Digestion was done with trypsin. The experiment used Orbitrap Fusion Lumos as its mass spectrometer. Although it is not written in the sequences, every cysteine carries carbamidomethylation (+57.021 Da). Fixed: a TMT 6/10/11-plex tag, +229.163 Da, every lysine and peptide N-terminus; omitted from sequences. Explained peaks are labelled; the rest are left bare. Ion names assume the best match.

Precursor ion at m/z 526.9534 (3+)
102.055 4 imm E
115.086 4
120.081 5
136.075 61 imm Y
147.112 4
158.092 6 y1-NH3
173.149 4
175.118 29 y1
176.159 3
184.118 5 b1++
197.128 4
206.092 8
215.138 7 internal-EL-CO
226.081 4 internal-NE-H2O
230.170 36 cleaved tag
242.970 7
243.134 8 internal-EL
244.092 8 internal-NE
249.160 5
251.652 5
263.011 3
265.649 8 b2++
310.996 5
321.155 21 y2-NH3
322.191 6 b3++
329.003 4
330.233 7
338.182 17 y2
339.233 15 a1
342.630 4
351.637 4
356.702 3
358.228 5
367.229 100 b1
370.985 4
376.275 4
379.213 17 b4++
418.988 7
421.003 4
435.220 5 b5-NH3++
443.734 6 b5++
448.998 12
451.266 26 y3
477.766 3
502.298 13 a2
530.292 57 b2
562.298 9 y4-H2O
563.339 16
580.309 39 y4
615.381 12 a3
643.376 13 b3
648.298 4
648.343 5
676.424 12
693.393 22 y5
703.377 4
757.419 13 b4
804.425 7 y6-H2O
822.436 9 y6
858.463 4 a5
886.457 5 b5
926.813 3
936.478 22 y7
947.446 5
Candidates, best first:
#1 HYLNELELYR (0.99)
PTMs: only the fixed ones
Matched intensity: 78%
Bonds covered: 9 of 9
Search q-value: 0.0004
Residues whose order the peaks leave open: none